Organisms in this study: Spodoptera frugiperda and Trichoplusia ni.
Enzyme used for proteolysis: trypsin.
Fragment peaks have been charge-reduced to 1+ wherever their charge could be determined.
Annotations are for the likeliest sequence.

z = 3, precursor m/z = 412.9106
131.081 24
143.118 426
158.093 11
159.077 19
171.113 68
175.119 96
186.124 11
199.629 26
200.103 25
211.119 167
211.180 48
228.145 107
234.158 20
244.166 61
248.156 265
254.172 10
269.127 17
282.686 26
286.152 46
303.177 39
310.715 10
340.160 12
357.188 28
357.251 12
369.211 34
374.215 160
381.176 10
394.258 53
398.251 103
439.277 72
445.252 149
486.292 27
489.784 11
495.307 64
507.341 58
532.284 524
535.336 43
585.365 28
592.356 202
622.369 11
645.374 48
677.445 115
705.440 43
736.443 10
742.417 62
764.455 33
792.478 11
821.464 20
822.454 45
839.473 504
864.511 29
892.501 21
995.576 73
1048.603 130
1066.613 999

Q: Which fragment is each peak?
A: 131.08 (int SA-28); 143.12 (a2); 158.09 (y1-17); 159.08 (int SA); 171.11 (b2); 175.12 (y1); 199.63 (b4^2); 200.10 (int AQ); 228.15 (int AR); 248.16 (b5^2); 286.15 (y2-17); 303.18 (y2); 357.19 (y3-17); 369.21 (int PLSA); 374.22 (y3); 398.25 (b4); 445.25 (y4); 495.31 (b5); 532.28 (y5); 592.36 (b6); 645.37 (y6); 677.45 (a7); 705.44 (b7); 742.42 (y7); 792.48 (b8); 821.46 (y8-18); 822.45 (y8-17); 839.47 (y8); 995.58 (y9); 1048.60 (y10-18); 1066.61 (y10)

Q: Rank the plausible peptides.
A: GLARPPLSAAQR (prob. 99%)

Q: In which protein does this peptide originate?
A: DNA helicase (LOC113503603, A0A7E5WL95, Trichoplusia ni), residues 962 to 973.

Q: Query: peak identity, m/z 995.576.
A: m/z 995.576 is due to y9, that is, the last 9 residues (RPPLSAAQR), charge 1+.

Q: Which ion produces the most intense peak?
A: The annotation at m/z 1066.613 is y10, which stands for the last 10 residues (ARPPLSAAQR), charge 1+.